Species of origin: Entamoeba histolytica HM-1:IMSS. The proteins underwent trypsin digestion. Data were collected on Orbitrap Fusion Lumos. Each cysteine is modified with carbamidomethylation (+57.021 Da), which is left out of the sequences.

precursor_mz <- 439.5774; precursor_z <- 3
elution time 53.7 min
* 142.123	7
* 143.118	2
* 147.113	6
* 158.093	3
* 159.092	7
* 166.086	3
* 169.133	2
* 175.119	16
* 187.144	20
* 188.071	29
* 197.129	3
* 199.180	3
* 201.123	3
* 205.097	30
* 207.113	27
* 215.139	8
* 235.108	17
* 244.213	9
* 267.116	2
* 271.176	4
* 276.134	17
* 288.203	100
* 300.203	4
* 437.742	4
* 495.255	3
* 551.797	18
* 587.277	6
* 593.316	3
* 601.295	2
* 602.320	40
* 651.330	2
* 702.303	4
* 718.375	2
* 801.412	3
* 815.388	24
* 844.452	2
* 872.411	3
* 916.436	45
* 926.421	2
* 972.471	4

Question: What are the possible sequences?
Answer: ITLDRDSIDIR
Match confidence: high

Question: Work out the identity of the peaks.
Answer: 158.09 y1-NH3, 175.12 y1, 187.14 a2, 197.13 b2-H2O, 201.12 internal SI, 215.14 b2, 271.18 y2-NH3, 288.20 y2, 437.74 y7^2, 495.26 y8^2, 551.80 y9^2, 593.32 y10-H2O^2, 602.32 y10^2, 718.38 y6, 801.41 b7, 972.47 y8-NH3

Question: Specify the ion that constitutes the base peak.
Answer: m/z: 288.203 | Ion: y2 | Description: the last 2 residues (IR), charge 1+

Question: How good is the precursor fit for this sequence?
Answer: m/z calculated: 439.5771. Resulting error: +0.6 ppm.